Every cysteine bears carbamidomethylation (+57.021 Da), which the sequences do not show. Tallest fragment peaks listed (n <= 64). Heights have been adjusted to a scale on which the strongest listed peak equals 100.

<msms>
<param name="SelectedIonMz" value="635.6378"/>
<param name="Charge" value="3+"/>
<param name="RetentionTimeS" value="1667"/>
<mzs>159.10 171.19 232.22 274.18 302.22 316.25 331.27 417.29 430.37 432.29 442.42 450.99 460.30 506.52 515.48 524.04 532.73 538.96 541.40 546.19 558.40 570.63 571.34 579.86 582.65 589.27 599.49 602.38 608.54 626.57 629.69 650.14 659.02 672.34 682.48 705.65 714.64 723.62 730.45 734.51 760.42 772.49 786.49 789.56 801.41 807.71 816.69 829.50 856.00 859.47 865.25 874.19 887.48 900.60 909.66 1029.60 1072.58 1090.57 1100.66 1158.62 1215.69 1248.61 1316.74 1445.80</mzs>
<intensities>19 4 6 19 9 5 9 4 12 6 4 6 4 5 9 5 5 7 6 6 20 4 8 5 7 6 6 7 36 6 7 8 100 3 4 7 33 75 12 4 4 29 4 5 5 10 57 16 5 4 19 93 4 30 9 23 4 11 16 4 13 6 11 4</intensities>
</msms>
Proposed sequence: SADWETGEEKDVQVVGR, near certain
Modified residues: none
Molecular formula: C80H125N23O31
Mass error: +0.2 ppm
Explained intensity: 74%
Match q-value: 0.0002
Observed mass: 1903.892 Da
Stretches of unproven order: G16-R17
Peak labels: {"y2": 232.22, "b3": 274.18, "y3": 331.27, "y4": 430.37, "a4": 432.29, "y8^2": 450.99, "b4": 460.30, "y9-H2O^2": 506.52, "y9^2": 515.48, "y5-NH3": 541.40, "y5": 558.40, "y10^2": 579.86, "b5": 589.27, "y11-H2O^2": 599.49, "y11^2": 608.54, "precursor-H2O^3": 629.69, "y12^2": 659.02, "b6-H2O": 672.34, "y13-H2O^2": 714.64, "y13^2": 723.62, "y7": 772.49, "y14-H2O^2": 807.71, "y14^2": 816.69, "y15^2": 874.19, "y8": 900.60, "y16^2": 909.66, "y9": 1029.60, "y10": 1158.62, "y11": 1215.69, "b11": 1248.61, "y12": 1316.74, "y13": 1445.80}

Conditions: Conditions of this sample: run type: fraction series; organism: Candidatus Nanohaloarchaeum antarcticus with Halorubrum lacusprofundi (enrichment co-culture); material: cells (whole cell protein extract); extract: SDS-PAGE gel slice, in-gel trypsin digest; fraction: gel slice 52-95 kDa. Enzymatic digestion was performed using trypsin. The data come from Orbitrap Fusion Lumos. Expect fragment mass errors of up to 0.5 m/z.